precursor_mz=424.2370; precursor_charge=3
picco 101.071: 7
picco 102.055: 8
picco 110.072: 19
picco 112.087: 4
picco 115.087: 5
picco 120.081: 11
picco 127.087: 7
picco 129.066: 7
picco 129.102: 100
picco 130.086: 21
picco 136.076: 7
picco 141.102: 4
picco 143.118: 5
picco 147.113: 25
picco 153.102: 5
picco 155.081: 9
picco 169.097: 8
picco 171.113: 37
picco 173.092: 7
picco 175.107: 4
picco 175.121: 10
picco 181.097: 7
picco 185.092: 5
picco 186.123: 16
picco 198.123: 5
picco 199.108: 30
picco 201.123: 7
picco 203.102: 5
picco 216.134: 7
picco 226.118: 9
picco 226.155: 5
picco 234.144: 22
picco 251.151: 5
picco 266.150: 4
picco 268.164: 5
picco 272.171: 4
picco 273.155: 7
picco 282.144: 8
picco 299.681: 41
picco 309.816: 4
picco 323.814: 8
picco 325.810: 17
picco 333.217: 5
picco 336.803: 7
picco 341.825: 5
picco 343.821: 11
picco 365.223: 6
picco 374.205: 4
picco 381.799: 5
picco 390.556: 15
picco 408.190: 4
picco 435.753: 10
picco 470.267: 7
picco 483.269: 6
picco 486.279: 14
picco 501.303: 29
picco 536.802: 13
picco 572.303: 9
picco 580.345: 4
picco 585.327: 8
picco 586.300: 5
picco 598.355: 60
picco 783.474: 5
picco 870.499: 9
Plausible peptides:
#1 TPTTSGKPPAVSK: 99%
Modifications: none | Molecular formula: C55H95N15O19 | Monoisotopic mass: 1269.6929 Da | Bond coverage: 10 of 12 | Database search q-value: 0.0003 | Observed mass: 1269.689 Da | Residues whose order the peaks leave open: G6-K7, P9-A10
Peak labels:
picco 101.071: 7 [unknown]
picco 102.055: 8 [unknown]
picco 110.072: 19 [unknown]
picco 112.087: 4 [unknown]
picco 115.087: 5 [unknown]
picco 120.081: 11 [unknown]
picco 127.087: 7 [unknown]
picco 129.066: 7 [unknown]
picco 129.102: 100 [y1-H2O]
picco 130.086: 21 [y1-NH3]
picco 136.076: 7 [unknown]
picco 141.102: 4 [internal PA-CO]
picco 143.118: 5 [unknown]
picco 147.113: 25 [y1]
picco 153.102: 5 [unknown]
picco 155.081: 9 [unknown]
picco 169.097: 8 [internal PA]
picco 171.113: 37 [a2]
picco 173.092: 7 [unknown]
picco 175.107: 4 [internal TT-CO]
picco 175.121: 10 [unknown]
picco 181.097: 7 [b2-H2O]
picco 185.092: 5 [internal TT-H2O]
picco 186.123: 16 [internal GK]
picco 198.123: 5 [unknown]
picco 199.108: 30 [b2]
picco 201.123: 7 [unknown]
picco 203.102: 5 [internal TT]
picco 216.134: 7 [y2-H2O]
picco 226.118: 9 [unknown]
picco 226.155: 5 [internal KP]
picco 234.144: 22 [y2]
picco 251.151: 5 [unknown]
picco 266.150: 4 [internal PPA]
picco 268.164: 5 [internal PAV]
picco 272.171: 4 [unknown]
picco 273.155: 7 [internal SGK]
picco 282.144: 8 [b3-H2O]
picco 299.681: 41 [y6++]
picco 309.816: 4 [unknown]
picco 323.814: 8 [unknown]
picco 325.810: 17 [unknown]
picco 333.217: 5 [y3]
picco 336.803: 7 [unknown]
picco 341.825: 5 [unknown]
picco 343.821: 11 [unknown]
picco 365.223: 6 [unknown]
picco 374.205: 4 [internal TSGK]
picco 381.799: 5 [unknown]
picco 390.556: 15 [y12+++]
picco 408.190: 4 [unknown]
picco 435.753: 10 [y9++]
picco 470.267: 7 [unknown]
picco 483.269: 6 [unknown]
picco 486.279: 14 [y10++]
picco 501.303: 29 [y5]
picco 536.802: 13 [y11++]
picco 572.303: 9 [internal PTTSGK]
picco 580.345: 4 [y6-H2O]
picco 585.327: 8 [y12++]
picco 586.300: 5 [unknown]
picco 598.355: 60 [y6]
picco 783.474: 5 [y8]
picco 870.499: 9 [y9]

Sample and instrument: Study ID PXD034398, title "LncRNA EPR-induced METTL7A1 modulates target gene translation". organism=Mus musculus. Enzyme used for proteolysis: trypsin. Data acquired on Q Exactive.